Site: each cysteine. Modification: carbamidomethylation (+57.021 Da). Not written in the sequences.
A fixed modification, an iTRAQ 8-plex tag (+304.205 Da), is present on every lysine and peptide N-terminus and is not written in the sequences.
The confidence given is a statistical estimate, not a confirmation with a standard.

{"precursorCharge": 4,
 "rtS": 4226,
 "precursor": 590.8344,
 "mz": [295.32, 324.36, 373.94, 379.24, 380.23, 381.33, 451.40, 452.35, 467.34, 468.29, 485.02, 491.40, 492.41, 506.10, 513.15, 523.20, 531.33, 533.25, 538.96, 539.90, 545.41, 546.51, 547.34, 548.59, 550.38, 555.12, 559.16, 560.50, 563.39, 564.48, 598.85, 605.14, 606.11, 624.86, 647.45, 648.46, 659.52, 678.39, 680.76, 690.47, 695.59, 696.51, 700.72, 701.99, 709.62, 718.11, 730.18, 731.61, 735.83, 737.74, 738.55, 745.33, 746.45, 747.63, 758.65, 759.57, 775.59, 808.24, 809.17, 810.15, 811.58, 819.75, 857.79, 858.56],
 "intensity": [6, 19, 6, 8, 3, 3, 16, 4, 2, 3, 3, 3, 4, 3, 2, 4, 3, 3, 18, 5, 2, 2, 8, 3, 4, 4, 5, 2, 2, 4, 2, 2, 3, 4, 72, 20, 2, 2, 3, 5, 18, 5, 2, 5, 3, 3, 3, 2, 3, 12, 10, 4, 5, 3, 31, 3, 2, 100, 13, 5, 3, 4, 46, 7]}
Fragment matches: 451.40 = y3 +YLR, 550.38 = y4 +V, 647.45 = y5 +P, 324.36 = y5++, 746.45 = y6 +V, 547.34 = b2 +IE, 758.65 = b11++, 808.24 = b12++ +V, 857.79 = b13++ +V, 452.35 = y3 M+1, 648.46 = y5 M+1, 747.63 = y6 M+1
Candidate: IEPVEGSRDDIVVPVYLR, secure
Chemical formula: C99[13C]7H174N27[15N]O32 | Backbone bonds with an ion: 6 of 17 | Protein match: Ubiquitin carboxyl-terminal hydrolase 11 (Usp11, Q5D006) | Observed mass: 2359.308 Da | Order not shown by the fragments: I1-E2, P3-I11, Y16-R18

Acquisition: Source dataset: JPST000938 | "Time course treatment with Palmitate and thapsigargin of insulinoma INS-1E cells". Organism: Rattus rattus. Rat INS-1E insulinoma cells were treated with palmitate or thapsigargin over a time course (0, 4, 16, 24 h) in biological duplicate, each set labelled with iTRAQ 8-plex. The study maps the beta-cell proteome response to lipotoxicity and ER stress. The sample: material: INS-1E insulinoma cells; strain: INS-1E. The sample was digested using trypsin. MS2 spectra: CID, acquired on LTQ Orbitrap Velos. Fragment tolerance: 0.5 m/z.